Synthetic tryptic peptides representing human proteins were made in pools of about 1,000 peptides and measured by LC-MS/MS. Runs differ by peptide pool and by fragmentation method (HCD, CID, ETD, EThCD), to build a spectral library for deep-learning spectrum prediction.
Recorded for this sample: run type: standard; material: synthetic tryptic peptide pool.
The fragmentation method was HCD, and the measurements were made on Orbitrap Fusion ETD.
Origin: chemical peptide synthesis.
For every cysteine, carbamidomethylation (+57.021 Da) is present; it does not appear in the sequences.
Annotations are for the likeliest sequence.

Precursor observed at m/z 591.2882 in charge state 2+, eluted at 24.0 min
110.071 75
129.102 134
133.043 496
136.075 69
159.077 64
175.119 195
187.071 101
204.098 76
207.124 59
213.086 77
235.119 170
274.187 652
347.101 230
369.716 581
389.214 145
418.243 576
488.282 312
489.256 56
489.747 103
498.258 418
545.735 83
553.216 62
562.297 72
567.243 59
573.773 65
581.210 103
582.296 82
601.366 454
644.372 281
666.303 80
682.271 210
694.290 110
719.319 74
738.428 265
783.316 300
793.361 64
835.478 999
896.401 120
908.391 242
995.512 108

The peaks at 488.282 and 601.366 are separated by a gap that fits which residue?
The distance between the peaks is 113.084, which fits the residue mass of leucine or isoleucine (L/I), 113.084.

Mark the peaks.
mz,ion
175.12,y1 +R
274.19,y2 +V
389.21,y3 +D
488.28,y4 +V
601.37,y5 +L
738.43,y6 +H
369.72,y6²⁺
835.48,y7 +P
418.24,y7²⁺
995.51,y8 +C
498.26,y8²⁺
187.07,b2 +GE
347.10,b3 +C
581.21,b5 +PH
694.29,b6 +L
793.36,b7 +V
908.39,b8 +D
489.26,y8-H2O²⁺
489.75,y8-NH3²⁺
159.08,a2
553.22,a5
666.30,a6
207.12,PH-CO internal
235.12,PH internal
562.30,PHLVD internal
110.07,Imm-H
133.04,Imm-C(cam)

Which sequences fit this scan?
GECPHLVDVR
P(correct): 99%
Also possible: n/a

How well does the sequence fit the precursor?
Theory gives m/z 591.2902; the error is then -3.4 ppm.

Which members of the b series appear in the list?
b2, b3, b5, b6, b7 and b8.

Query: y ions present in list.
y1, y2, y3, y4, y5, y6, y7 and y8.